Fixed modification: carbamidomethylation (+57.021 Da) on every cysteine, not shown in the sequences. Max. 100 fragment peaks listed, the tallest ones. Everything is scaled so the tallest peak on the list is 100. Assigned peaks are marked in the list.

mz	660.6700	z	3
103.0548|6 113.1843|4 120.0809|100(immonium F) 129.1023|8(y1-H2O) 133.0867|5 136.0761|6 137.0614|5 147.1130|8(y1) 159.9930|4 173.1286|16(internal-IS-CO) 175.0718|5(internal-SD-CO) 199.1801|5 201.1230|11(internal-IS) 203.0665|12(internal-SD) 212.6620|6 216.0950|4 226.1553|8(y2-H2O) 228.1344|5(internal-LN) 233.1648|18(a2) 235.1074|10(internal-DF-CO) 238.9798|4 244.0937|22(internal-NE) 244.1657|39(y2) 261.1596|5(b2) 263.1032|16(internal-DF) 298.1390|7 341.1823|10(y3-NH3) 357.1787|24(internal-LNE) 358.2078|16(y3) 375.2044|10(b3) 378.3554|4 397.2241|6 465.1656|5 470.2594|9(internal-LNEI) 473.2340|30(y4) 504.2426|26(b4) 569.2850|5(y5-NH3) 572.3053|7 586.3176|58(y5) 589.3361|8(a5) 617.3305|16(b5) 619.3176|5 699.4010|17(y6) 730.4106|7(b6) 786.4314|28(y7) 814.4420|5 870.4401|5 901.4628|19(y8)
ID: FLNEIISDFDSLLDNPK
Certainty: 0.99
Not ruled out: none close
Mods: none
Molecular formula: C90H138N20O30
Backbone bonds with an ion: 13 of 16

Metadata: Species listed for the study: Mus musculus and Rattus norvegicus. Proteolytic enzyme: trypsin.